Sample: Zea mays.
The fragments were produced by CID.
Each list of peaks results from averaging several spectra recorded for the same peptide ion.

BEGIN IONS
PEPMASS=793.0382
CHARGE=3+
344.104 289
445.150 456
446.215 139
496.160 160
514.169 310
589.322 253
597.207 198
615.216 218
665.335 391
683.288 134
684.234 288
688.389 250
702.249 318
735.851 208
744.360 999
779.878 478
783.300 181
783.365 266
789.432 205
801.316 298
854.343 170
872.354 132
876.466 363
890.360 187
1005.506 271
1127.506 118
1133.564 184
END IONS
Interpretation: [+42.0106]-GDETSTSVAPQEQESTVQAGSVK (confidence 90%)
Theoretical neutral mass: 2376.0929 Da
Matched intensity: 73%
Backbone bonds with an ion: 10 of 22
Stretches of unproven order: G1-E3, S5-V8, P10-E12, Q18-K23
What each peak is:
ion	m/z
b3+	344.104
b4+	445.150
b5-H2O+	514.169
y6+	589.322
b6-H2O+	615.216
y7+	688.389
b7-H2O+	702.249
y14-NH3++	735.851
y14++	744.360
y15++	779.878
y8+	789.432
b8-H2O+	801.316
b9-H2O+	872.354
y9+	876.466
b9+	890.360
y10+	1005.506
y11+	1133.564